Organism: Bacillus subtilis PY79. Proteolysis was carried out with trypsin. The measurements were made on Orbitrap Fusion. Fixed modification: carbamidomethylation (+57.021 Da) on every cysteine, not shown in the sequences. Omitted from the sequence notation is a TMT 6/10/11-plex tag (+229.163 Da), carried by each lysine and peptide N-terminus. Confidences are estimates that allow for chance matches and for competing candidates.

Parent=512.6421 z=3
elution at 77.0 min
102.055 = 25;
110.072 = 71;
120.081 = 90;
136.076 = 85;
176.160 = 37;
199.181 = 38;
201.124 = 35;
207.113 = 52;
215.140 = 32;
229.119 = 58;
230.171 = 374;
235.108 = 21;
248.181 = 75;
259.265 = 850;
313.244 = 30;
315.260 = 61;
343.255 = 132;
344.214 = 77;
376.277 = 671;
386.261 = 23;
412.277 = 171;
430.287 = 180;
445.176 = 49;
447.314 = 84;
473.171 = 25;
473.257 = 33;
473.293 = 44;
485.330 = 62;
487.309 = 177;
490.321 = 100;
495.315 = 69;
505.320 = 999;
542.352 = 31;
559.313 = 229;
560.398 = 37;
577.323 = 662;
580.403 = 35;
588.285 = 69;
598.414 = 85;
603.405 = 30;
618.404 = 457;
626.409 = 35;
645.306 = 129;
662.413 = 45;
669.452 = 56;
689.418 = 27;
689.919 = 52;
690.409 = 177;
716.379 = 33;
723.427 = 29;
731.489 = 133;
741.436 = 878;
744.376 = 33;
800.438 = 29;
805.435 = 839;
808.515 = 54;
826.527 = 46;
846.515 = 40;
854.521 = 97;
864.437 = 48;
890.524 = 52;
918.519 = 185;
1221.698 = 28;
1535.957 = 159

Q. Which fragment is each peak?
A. 102.055: imm E, 201.124: LD-CO internal, 229.119: LD internal, 230.171: tag ion, 315.260: a1+, 343.255: b1+, 376.277: y1+, 412.277: b2-H2O+, 430.287: b2+, 487.309: y2-H2O+, 505.320: y2+, 559.313: b3-H2O+, 577.323: b3+, 618.404: y3+, 626.409: b4-CH4SO+, 662.413: a4+, 690.409: b4+, 731.489: y4+, 741.436: b5-CH4SO+, 805.435: b5+, 846.515: y5+, 854.521: b6-CH4SO+, 890.524: a6+, 918.519: b6+

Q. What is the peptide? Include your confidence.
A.
1) ISM[Oxidation]LDLLEK | near certain

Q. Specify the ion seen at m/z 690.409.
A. The peak at m/z 690.409 comes from b4+, that is, the first 4 residues (ISML), charge 1+.

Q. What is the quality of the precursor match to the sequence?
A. With a calculated m/z of 512.6421, the error comes to -0.1 ppm.

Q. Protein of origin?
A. Bifunctional cytochrome P450/NADPH--P450 reductase 1 (cypD, O08394), residues 811 to 819.